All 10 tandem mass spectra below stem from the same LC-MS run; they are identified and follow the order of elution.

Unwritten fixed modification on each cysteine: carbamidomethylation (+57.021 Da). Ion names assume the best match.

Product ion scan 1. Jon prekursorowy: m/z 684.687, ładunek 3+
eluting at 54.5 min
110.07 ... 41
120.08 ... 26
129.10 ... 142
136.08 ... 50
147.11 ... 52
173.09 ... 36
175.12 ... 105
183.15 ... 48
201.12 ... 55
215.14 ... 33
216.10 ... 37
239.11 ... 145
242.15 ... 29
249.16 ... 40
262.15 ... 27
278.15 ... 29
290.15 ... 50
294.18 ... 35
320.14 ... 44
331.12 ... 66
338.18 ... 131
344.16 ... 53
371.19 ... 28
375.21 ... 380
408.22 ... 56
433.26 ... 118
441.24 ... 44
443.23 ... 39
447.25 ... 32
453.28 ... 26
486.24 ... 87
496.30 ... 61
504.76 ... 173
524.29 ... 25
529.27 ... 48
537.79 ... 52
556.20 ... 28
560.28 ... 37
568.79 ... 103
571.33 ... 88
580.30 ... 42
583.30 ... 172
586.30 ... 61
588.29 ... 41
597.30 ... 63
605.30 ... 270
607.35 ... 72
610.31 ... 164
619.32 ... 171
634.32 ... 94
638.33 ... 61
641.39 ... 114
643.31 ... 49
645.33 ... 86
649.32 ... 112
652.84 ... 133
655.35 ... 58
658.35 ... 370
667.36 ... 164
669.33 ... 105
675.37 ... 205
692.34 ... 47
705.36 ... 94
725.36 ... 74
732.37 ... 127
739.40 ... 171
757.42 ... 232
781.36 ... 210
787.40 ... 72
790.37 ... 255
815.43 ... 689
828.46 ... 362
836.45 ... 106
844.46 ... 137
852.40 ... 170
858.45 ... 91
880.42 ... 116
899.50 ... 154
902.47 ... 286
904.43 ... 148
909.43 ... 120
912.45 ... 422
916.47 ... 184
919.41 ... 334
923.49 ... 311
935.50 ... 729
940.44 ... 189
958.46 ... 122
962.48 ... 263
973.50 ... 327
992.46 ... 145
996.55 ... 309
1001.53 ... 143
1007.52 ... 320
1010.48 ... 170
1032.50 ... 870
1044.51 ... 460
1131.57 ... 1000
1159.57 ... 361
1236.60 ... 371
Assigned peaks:
110.07 → immonium H
129.10 → y1-H2O
147.11 → y1
278.15 → y2
371.19 → internal-IEQ
375.21 → y3
408.22 → y7^2
447.25 → b8^2
486.24 → y4-H2O
504.76 → b9^2
560.28 → b11-NH3^2
568.79 → b11^2
605.30 → y5
610.31 → b12-H2O^2
619.32 → b12^2
669.33 → internal-PITEPM
739.40 → b7-NH3
815.43 → y7
904.43 → y17-NH3^2
962.48 → y18^2
973.50 → y9
1159.57 → y11
Leading candidate: KVGIEQTHDAGTPITEPMK (prob. 99%)
Explained intensity: 24% | Backbone bonds with an ion: 10 of 18

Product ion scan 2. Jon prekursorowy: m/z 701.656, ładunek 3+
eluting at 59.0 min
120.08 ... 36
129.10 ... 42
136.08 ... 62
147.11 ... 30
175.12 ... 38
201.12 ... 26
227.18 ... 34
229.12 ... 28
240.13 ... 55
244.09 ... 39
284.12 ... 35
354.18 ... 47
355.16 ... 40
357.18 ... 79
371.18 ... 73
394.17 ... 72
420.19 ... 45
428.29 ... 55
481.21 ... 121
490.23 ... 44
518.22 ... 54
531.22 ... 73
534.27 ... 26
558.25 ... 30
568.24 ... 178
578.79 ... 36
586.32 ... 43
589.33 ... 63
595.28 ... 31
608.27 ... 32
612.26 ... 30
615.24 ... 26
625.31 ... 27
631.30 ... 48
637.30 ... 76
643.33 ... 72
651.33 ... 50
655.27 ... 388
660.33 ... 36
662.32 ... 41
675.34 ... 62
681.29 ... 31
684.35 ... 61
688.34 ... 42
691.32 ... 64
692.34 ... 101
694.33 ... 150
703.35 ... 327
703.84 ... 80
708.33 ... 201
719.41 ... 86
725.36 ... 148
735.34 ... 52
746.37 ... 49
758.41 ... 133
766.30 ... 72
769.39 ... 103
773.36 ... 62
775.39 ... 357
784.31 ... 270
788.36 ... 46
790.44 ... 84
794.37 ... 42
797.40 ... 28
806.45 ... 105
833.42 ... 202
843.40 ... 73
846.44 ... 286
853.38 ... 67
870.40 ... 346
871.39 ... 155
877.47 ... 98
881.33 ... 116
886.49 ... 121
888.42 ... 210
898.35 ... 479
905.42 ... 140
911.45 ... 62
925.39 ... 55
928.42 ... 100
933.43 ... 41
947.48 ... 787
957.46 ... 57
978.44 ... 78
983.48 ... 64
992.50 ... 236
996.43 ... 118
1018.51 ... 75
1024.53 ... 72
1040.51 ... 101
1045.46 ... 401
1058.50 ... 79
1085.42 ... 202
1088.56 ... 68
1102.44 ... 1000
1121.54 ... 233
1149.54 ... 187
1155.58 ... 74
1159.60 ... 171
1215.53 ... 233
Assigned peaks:
120.08 → immonium F
129.10 → y1-H2O
136.08 → immonium Y
147.11 → y1
284.12 → internal-PGE
354.18 → b3-NH3
355.16 → internal-PGEA
394.17 → y3
481.21 → y4
518.22 → internal-PGEAY
568.24 → y5
608.27 → y11^2
637.30 → b6-NH3
655.27 → y6
681.29 → y12-NH3^2
708.33 → b7-NH3
725.36 → b7
766.30 → y7-H2O
784.31 → y7
870.40 → b8-H2O
871.39 → b8-NH3
881.33 → y8-NH3
888.42 → b8
898.35 → y8
1040.51 → b10-H2O
1085.42 → y10-NH3
1102.44 → y10
1215.53 → y11
Leading candidate: QKNPGEAYIGFNESSSCSK (prob. 99%)
Explained intensity: 40% | Backbone bonds with an ion: 10 of 18

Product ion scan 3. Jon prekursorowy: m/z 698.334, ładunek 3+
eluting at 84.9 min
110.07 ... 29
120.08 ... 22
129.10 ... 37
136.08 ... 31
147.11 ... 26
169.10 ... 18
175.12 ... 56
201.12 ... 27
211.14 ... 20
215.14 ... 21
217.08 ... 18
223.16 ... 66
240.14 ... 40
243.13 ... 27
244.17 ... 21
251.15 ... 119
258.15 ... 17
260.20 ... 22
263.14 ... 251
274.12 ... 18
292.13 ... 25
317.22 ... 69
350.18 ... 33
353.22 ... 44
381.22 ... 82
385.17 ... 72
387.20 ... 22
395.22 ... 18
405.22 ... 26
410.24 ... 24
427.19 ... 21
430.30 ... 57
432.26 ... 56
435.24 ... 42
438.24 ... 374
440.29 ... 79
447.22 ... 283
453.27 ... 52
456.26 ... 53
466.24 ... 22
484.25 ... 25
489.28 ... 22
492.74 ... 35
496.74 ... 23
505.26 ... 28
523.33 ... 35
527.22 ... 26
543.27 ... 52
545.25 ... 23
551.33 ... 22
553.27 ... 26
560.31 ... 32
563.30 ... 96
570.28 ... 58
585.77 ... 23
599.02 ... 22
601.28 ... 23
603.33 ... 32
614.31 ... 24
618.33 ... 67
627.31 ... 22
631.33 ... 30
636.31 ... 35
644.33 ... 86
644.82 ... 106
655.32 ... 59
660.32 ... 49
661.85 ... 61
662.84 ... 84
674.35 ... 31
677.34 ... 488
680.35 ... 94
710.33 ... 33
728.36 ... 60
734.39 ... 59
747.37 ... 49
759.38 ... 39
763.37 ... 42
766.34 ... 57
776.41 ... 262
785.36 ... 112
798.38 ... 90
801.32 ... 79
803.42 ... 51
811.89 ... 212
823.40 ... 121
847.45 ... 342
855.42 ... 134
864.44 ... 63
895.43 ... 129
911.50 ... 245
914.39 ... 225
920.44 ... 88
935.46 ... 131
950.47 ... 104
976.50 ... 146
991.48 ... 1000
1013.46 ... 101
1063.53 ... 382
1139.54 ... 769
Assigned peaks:
175.12 → y1
432.26 → y4
563.30 → y5
660.32 → y6-NH3
677.34 → y6
776.41 → y7
847.45 → y8
976.50 → y9
1063.53 → y10
Leading candidate: QEETGKEEVSEAVNMSGLR (prob. 90%)
Explained intensity: 20% | Backbone bonds with an ion: 8 of 18
Probably co-isolated: GSLESPATDVFGSTEEGEKR (3+, m/z 699.33): b3 258.15, y4 489.28, y5 618.33, y10 1139.54

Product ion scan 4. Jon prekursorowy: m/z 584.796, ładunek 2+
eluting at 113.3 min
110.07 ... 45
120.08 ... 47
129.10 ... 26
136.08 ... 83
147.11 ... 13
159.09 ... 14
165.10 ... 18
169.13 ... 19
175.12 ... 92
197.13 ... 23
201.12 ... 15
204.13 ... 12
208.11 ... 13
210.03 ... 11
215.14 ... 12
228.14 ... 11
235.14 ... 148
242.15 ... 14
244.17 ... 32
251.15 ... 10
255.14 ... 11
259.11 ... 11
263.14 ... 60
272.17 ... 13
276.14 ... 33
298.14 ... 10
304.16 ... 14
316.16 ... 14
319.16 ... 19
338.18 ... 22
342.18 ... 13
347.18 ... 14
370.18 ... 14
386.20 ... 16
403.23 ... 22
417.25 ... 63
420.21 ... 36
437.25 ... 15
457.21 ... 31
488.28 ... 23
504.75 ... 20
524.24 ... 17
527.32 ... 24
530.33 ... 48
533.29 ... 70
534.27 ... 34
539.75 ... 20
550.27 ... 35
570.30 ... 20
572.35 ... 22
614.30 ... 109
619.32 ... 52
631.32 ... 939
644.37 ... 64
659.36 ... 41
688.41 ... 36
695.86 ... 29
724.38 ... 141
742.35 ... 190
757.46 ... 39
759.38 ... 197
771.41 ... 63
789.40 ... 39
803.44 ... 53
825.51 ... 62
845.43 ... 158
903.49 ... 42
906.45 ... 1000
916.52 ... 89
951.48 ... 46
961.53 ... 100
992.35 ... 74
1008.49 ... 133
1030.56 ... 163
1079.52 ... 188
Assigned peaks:
120.08 → immonium F
136.08 → immonium Y
175.12 → y1
235.14 → a2
263.14 → b2
276.14 → internal-FQ
316.16 → y5^2
342.18 → internal-PML
386.20 → y3-NH3
403.23 → y3
457.21 → internal-PMLD
534.27 → y4
614.30 → y5-NH3
631.32 → y5
742.35 → y6-NH3
759.38 → y6
906.45 → y7
Leading candidate: YVFQPMLDR (prob. 99%)
Explained intensity: 55% | Backbone bonds with an ion: 6 of 8

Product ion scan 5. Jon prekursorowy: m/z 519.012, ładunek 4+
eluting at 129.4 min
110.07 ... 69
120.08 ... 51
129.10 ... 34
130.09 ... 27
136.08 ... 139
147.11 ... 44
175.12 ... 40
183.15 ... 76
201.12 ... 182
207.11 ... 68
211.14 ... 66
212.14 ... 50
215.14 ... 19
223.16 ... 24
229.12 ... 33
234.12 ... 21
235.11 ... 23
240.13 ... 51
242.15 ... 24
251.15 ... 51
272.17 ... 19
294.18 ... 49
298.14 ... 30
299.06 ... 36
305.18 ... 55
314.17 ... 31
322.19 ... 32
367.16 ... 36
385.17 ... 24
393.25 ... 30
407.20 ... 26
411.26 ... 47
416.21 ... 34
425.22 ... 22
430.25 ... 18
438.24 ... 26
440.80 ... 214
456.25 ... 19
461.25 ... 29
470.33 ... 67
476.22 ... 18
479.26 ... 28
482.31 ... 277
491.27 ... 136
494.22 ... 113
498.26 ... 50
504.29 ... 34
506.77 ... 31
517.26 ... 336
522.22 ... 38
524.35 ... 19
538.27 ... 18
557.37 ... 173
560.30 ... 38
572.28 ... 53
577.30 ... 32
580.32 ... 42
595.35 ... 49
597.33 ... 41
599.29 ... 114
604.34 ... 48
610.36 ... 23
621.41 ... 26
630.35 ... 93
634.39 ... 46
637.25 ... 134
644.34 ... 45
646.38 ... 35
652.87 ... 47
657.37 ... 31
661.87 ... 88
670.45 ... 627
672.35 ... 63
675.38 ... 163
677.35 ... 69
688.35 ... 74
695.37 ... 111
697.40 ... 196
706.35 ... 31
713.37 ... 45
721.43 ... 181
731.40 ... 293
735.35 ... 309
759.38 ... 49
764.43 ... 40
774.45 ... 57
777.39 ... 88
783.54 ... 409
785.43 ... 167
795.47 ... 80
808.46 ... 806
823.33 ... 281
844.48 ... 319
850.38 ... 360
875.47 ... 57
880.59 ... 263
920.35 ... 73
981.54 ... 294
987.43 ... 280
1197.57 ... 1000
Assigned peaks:
110.07 → immonium H
120.08 → immonium F
136.08 → immonium Y
175.12 → y1
298.14 → internal-PEA
322.19 → internal-ALH
385.17 → internal-PEAS
407.20 → y3-H2O
425.22 → y3
494.22 → y7^2
572.28 → y4
599.29 → y9^2
672.35 → b7-H2O
735.35 → y5
759.38 → b8-H2O
777.39 → b8
850.38 → y6
987.43 → y7
1197.57 → y9
Leading candidate: AALHPEASVPLHDYFSYR (prob. 90%)
Explained intensity: 26% | Backbone bonds with an ion: 8 of 17
Probably co-isolated: GTPLISPLIK (2+, m/z 519.83): y1 147.11, y4 470.33, y5 557.37, y6 670.45, y7 783.54, y8 880.59

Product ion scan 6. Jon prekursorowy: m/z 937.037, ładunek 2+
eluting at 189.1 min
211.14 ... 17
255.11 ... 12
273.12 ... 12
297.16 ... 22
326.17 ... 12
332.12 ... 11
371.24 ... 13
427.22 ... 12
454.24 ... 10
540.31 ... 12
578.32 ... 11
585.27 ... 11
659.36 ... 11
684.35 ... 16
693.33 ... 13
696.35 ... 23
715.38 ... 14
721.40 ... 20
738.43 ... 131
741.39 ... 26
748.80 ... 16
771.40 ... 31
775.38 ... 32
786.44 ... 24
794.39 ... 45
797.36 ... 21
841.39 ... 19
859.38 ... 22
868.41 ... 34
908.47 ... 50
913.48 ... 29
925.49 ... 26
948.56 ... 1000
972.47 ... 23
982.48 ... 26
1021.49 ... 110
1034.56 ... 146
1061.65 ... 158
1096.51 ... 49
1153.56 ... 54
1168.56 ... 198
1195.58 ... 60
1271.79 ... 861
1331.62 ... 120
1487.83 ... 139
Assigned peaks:
211.14 → internal-PL
255.11 → b3-H2O
273.12 → b3
297.16 → internal-AQP
326.17 → internal-DPL
371.24 → y3
427.22 → internal-LTDP
721.40 → y7-NH3
738.43 → y7
908.47 → b9-NH3
925.49 → b9
948.56 → y9
1061.65 → y10
1271.79 → y12
Leading candidate: ANSLTDPLLPIPAAQPVR (prob. 90%)
Explained intensity: 63% | Backbone bonds with an ion: 6 of 17

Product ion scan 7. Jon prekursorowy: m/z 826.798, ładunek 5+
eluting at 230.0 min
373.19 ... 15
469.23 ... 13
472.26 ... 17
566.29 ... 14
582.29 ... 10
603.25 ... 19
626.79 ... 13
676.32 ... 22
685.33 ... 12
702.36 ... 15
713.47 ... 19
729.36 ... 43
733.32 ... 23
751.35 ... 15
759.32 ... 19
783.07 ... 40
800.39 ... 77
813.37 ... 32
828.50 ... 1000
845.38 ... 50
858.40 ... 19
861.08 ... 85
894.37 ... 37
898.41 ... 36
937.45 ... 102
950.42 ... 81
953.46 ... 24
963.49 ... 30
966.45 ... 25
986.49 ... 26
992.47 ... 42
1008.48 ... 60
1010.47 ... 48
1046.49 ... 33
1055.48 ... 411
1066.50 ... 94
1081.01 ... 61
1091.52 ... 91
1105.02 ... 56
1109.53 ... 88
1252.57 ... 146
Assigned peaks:
373.19 → internal-PM(ox)K
469.23 → y7^2
472.26 → internal-PM(ox)KV
566.29 → y4
626.79 → y9^2
676.32 → y10^2
729.36 → y5
800.39 → y6
861.08 → y20^3
937.45 → y7
950.42 → y14^2
1008.48 → b10
1046.49 → y16-H2O^2
1055.48 → y16^2
1066.50 → y8
1091.52 → b11-H2O
1105.02 → y17^2
1109.53 → b11
1252.57 → y9
Leading candidate: VGIEQTHDAGTPITEPM(ox)KVPLLCCDVWEHAYYLDR (prob. 90%)
Explained intensity: 48% | Backbone bonds with an ion: 13 of 34

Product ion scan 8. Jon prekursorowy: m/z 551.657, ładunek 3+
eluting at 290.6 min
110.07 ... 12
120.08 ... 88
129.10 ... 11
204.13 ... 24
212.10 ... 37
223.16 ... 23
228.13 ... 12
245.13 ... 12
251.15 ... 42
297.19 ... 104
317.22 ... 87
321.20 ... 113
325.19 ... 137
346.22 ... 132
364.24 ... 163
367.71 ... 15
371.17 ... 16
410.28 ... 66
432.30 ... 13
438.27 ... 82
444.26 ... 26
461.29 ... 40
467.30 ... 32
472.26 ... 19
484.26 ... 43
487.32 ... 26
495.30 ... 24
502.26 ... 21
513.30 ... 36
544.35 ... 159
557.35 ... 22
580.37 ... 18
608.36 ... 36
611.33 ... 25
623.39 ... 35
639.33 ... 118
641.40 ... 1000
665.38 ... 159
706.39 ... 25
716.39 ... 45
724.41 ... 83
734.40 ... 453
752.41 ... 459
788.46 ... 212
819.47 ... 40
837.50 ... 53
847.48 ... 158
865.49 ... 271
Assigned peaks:
110.07 → immonium H
120.08 → immonium F
129.10 → y1-H2O
204.13 → y2
212.10 → internal-PGG
223.16 → a2
228.13 → internal-GGI
245.13 → internal-PF
251.15 → b2
317.22 → y3
321.20 → y7^2
325.19 → internal-PGGI
346.22 → b3-H2O
364.24 → b3
367.71 → b7-H2O^2
438.27 → internal-PGGIL
461.29 → b4
487.32 → y5
495.30 → internal-PGGILG
502.26 → internal-PFGSL
544.35 → y6
608.36 → b5
641.40 → y7
665.38 → b6
724.41 → a7
734.40 → b7-H2O
752.41 → b7
788.46 → y8
837.50 → a8
847.48 → b8-H2O
865.49 → b8
Leading candidate: HILPFGSLFPGGILGK (prob. 99%)
Explained intensity: 86% | Backbone bonds with an ion: 12 of 15

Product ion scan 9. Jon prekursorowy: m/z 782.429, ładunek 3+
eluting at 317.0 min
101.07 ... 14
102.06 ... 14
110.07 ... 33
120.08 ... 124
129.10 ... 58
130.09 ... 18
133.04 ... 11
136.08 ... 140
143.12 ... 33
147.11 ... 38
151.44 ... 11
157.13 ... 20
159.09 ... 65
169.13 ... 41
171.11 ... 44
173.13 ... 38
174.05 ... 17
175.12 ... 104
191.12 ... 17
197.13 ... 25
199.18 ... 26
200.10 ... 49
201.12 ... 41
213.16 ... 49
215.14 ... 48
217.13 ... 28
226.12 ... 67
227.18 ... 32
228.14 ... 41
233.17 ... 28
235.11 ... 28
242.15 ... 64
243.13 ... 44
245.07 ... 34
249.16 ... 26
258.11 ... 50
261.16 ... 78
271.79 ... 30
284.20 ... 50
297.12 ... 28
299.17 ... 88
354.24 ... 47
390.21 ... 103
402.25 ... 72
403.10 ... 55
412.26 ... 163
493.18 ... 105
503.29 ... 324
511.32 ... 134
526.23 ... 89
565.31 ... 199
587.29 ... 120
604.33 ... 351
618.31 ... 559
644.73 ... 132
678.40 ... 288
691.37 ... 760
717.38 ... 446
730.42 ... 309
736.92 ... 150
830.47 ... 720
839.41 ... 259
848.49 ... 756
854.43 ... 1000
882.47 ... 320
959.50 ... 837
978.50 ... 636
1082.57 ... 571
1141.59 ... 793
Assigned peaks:
101.07 → immonium Q
102.06 → immonium E
120.08 → immonium F
129.10 → y1-H2O
130.09 → y1-NH3
147.11 → y1
213.16 → b2
242.15 → internal-AVA
261.16 → y2
299.17 → internal-VQA
412.26 → b4
511.32 → b5
618.31 → y5
717.38 → y6
830.47 → y7
959.50 → y8
Leading candidate: IVQAVAFSGEGITLELVDELNK (prob. 99%)
Explained intensity: 28% | Backbone bonds with an ion: 9 of 21

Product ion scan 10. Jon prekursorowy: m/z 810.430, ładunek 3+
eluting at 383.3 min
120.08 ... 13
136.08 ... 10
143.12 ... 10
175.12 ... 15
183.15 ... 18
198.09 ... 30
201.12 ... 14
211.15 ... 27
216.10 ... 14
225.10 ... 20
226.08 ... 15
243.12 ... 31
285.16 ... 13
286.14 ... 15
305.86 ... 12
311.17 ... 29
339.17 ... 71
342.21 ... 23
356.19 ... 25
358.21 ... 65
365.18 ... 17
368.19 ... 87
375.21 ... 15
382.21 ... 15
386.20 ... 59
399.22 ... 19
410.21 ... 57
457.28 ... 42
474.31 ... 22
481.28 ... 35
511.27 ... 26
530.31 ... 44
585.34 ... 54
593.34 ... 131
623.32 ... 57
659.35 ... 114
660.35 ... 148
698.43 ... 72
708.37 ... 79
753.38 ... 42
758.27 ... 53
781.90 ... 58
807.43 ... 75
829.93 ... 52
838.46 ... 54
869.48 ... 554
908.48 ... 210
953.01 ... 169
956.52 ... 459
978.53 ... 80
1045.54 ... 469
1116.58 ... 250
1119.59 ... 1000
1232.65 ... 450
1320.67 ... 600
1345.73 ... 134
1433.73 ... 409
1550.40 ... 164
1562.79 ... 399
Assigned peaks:
120.08 → immonium F
175.12 → y1
201.12 → internal-TV
225.10 → b2-H2O
226.08 → b2-NH3
286.14 → internal-AVD
339.17 → b3-NH3
342.21 → y3-NH3
356.19 → b3
399.22 → internal-LAVD
410.21 → b4-NH3
593.34 → y5
623.32 → b6-H2O
708.37 → y6
781.90 → y14^2
807.43 → y7
829.93 → y15-NH3^2
908.48 → y8
978.53 → b9-H2O
1045.54 → y9
1116.58 → y10
1119.59 → b21-NH3^2
1320.67 → y12
1433.73 → y13
1562.79 → y14
Leading candidate: QNLAVDLLELGFAHTVDFSLAR (prob. 90%)
Explained intensity: 57% | Backbone bonds with an ion: 11 of 21

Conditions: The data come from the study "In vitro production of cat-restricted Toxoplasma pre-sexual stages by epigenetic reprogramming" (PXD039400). Species listed for the study: Homo sapiens and Toxoplasma gondii RH. Experimental condition: strain: RH AP2XII-1 mAID / AP2XI-2 mAID; material: infected human foreskin fibroblast cells; genotype: AP2XII-1 and AP2XI-2 conditional double knockdown (auxin-inducible degron); treatment: indole-3-acetic acid (AP2 depletion); time: 48 h; medium: DMEM with 10% fetal bovine serum. Digest: trypsin. For these measurements the instrument was Q Exactive HF.